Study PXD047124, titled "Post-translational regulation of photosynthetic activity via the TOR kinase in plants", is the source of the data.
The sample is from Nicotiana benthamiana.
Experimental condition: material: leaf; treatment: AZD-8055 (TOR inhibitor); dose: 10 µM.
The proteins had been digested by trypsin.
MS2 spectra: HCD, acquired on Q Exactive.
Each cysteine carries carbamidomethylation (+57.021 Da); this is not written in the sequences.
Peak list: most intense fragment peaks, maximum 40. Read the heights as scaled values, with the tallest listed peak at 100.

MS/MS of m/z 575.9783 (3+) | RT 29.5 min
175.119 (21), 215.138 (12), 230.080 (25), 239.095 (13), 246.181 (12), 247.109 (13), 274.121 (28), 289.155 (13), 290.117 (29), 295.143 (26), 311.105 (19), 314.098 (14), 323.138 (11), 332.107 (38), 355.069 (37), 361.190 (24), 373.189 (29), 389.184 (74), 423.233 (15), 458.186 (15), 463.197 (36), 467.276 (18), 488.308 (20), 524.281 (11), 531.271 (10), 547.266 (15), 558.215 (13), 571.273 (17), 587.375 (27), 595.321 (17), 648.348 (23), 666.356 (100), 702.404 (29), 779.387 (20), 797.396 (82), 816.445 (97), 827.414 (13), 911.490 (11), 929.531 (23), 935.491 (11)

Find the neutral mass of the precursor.
The value is 1724.913 Da, the product of (m/z − 1.00728) and 3.

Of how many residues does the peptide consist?
16 residues long.

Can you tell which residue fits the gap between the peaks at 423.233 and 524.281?
The peaks are 101.048 apart, matching threonine (T) with residue mass 101.048.

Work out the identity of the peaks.
246.181 is y2 +VK; 488.308 is y4 +EL; 587.375 is y5 +V; 702.404 is y6 +D; 816.445 is y7 +N; 929.531 is y8 +I; 423.233 is b4; 524.281 is b5 +T; 595.321 is b6 +A; 666.356 is b7 +A; 797.396 is b8 +M; 289.155 is b6-H2O^2; 648.348 is b7-H2O; 779.387 is b8-H2O; 274.121 is internal AAM; 458.186 is internal NDVE

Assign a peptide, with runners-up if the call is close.
TALHTAAMINDVELVK (high)

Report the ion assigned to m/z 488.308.
Assignment for m/z 488.308: y4, i.e. the last 4 residues (ELVK), charge 1+.

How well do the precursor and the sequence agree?
Theory gives m/z 575.9783; the error is then 0.0 ppm.